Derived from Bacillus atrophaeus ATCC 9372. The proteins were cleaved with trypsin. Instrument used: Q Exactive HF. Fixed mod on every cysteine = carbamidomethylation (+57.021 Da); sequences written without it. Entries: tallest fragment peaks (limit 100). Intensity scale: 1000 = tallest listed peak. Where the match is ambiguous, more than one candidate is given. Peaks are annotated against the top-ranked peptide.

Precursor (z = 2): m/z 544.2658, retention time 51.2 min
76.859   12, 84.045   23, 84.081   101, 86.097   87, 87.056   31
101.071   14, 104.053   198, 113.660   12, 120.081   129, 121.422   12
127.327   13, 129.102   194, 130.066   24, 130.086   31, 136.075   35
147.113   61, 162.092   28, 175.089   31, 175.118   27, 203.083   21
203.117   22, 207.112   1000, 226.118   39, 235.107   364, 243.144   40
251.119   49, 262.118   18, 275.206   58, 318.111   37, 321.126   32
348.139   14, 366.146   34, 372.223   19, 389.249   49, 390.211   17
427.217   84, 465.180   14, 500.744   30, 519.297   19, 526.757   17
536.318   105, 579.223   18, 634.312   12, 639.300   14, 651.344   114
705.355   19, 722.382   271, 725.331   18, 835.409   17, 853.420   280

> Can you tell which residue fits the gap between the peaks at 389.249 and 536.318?
The residue mass of phenylalanine (F) is 147.068, which matches the gap of 147.069.

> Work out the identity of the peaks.
y1 +K 147.113
y2 +K 275.206
y3 +N 389.249
y4 +F 536.318
y5 +D 651.344
y6 +A 722.382
y7 +M 853.420
y7^2+ 427.217
y8^2+ +F 500.744
b2 +SF 235.107
b3 +M 366.146
y1-H2O 129.102
y1-NH3 130.086
y3-NH3 372.223
y4-NH3 519.297
y5-NH3 634.312
y6-NH3 705.355
y7-H2O 835.409
b3-H2O 348.139
a2 207.112
internal MA-CO 175.089
internal MA 203.083
internal NK 243.144
internal FN 262.118
internal MAD 318.111
internal FNK 390.211
internal FMAD 465.180
K-NH3 immonium 84.081
N immonium 87.056
M immonium 104.053
F immonium 120.081

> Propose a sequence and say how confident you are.
SFMADFNKK (0.99)

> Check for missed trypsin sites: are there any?
1 (after K8).

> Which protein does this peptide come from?
ABC transporter ferrioxamine binding lipoprotein (BATR1942_17840, A0ABM5M2Q3), residues 164 to 172.